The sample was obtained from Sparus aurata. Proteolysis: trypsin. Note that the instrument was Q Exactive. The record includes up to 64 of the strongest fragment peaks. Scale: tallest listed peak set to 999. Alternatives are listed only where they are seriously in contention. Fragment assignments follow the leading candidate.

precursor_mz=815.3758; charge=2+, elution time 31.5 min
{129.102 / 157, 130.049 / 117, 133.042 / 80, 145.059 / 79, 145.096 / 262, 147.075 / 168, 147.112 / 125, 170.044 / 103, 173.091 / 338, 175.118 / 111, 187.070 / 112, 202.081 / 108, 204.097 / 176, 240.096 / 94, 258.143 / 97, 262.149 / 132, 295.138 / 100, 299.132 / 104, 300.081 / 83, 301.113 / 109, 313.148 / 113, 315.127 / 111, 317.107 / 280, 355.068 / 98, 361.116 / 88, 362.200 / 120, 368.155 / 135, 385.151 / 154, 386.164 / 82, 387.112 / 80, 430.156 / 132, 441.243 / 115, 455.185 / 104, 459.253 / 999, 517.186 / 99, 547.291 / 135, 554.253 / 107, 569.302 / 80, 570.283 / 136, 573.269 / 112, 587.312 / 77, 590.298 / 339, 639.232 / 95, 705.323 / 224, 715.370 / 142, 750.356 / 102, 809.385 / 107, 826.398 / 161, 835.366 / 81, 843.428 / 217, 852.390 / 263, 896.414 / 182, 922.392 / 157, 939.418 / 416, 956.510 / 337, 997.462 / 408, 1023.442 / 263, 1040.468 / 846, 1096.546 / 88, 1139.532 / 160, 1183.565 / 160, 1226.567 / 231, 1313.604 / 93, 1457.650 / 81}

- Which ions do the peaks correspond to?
  145.096	a_2
173.091	b_2
175.118	y_1
262.149	y_2
299.132	b_4-H2O
386.164	b_5-H2O
573.269	y_5-NH3
590.298	y_5
705.323	y_6
835.366	y_7-NH3
852.390	y_7
922.392	y_8-NH3
939.418	y_8
1023.442	y_9-NH3
1040.468	y_9
1139.532	y_10
1226.567	y_11
1313.604	y_12
1457.650	y_14

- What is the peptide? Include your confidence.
  TASGSSVTSFDGNR[+0.9840]SR
Confidence in the match: 0.99

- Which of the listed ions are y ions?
  y1, y2, y5, y6, y7, y8, y9, y10, y11, y12 and y14.